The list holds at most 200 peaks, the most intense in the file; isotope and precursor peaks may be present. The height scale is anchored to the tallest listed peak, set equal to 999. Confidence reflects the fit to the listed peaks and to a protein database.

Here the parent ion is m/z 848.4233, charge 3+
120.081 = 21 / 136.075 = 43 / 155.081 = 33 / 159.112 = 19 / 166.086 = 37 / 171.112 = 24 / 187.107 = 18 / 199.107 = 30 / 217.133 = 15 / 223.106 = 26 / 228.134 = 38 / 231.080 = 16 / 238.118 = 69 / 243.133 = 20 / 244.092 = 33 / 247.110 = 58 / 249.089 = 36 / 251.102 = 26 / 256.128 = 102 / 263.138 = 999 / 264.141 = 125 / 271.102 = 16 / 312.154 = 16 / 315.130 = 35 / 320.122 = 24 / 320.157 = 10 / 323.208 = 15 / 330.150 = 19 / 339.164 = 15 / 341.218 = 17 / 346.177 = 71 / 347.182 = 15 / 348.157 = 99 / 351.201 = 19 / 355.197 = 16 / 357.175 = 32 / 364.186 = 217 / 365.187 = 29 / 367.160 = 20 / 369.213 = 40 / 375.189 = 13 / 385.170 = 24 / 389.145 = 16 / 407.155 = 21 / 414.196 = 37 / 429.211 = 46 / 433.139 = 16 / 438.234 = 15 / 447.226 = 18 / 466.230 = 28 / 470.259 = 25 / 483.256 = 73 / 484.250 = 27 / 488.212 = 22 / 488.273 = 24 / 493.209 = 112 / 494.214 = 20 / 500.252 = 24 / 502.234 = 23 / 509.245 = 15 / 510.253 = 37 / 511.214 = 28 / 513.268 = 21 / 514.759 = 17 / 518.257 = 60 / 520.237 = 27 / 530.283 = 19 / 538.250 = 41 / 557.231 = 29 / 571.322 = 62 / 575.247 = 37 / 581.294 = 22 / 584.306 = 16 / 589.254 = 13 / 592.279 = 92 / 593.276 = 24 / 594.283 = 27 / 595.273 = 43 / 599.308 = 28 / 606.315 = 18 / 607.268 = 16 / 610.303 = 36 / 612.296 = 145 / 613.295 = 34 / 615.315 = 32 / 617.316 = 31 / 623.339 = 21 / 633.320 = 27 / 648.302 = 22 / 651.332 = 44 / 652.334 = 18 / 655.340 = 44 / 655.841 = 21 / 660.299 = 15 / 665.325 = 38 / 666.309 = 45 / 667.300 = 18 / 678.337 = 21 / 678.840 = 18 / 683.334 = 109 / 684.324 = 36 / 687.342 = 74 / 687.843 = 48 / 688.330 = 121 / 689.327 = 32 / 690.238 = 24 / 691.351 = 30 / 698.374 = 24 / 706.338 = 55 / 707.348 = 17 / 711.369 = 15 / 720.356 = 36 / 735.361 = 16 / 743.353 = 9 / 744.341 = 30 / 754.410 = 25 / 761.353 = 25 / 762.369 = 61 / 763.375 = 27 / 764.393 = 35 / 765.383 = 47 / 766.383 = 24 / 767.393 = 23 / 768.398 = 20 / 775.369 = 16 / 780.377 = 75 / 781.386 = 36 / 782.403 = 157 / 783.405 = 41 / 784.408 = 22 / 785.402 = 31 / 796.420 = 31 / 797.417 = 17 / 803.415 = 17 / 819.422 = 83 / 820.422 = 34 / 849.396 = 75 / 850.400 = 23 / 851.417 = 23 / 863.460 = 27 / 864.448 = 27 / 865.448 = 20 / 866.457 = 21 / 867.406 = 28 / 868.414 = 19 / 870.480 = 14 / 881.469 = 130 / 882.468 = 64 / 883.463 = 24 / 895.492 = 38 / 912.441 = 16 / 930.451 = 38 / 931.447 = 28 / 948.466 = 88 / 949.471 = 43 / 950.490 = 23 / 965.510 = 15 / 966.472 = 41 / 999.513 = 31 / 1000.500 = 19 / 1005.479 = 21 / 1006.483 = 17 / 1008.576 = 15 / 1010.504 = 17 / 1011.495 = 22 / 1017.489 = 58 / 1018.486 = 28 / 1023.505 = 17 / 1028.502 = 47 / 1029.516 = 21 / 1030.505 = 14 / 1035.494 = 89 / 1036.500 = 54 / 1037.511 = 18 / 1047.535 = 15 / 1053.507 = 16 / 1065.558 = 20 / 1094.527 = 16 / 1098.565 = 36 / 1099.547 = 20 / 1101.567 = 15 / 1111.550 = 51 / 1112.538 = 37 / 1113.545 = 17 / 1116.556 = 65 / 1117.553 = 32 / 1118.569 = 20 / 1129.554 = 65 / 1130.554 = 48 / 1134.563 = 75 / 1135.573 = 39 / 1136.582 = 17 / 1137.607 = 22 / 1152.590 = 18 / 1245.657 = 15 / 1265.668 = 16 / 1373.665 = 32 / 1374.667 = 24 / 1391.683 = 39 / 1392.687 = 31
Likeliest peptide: YSSSLLESVSVPGTLNEAVVM[Oxidation]TPF (very strong)
Molecular formula: C113H179N25O39S
Monoisotopic mass: 2542.2513 Da
Precursor mass error: -1.3 ppm
From protein: Protein FAM171B (FAM171B, Q6P995)
Location: 623-646
Species: Homo sapiens
Precursor neutral mass: 2542.248 Da
Order not shown by the fragments: Y1-S2, S3-L5, P12-M21
Fragment ions:
120.081  imm F
136.075  imm Y
155.081  PG internal
159.112  SV-CO internal
166.086  y1
171.112  AV internal
187.107  SV internal
199.107  TP internal
223.106  a2
228.134  LN internal
231.080  M[Oxidation]T-H2O internal
238.118  PGT-H2O internal
243.133  LE internal
244.092  NE internal
247.110  VM[Oxidation] internal
249.089  M[Oxidation]T internal
251.102  b2
256.128  PGT internal
263.138  y2
264.141  y2 13C
315.130  NEA internal
320.122  b3-H2O
330.150  VM[Oxidation]T-H2O internal
339.164  LNE-H2O internal
346.177  y3-H2O
347.182  y3-H2O 13C
348.157  VM[Oxidation]T internal
355.197  VPGT internal
357.175  LNE internal
364.186  y3
365.187  y3 13C
369.213  PGTL internal
375.189  SSSL internal
407.155  b4-H2O
414.196  NEAV internal
447.226  VVM[Oxidation]T internal
483.256  PGTLN internal
493.209  y4-H2O
494.214  y4-H2O 13C
510.253  a5
520.237  b5-H2O
538.250  b5
592.279  y5-H2O
612.296  PGTLNE internal
613.295  PGTLNE internal 13C
623.339  a6
633.320  b6-H2O
651.332  b6
652.334  b6 13C
691.351  y6-H2O
762.369  b7-H2O
763.375  b7-H2O 13C
780.377  b7
781.386  b7 13C
867.406  b8
868.414  b8 13C
948.466  b9-H2O
949.471  b9-H2O 13C
966.472  b9
1035.494  b10-H2O
1036.500  b10-H2O 13C
1037.511  b10-H2O 13C2
1053.507  b10
1134.563  b11-H2O
1135.573  b11-H2O 13C
1136.582  b11-H2O 13C2
1373.665  y13-H2O
1374.667  y13-H2O 13C
1391.683  y13
1392.687  y13 13C

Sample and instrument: The origin of the sample is Homo sapiens. Fragmented by HCD.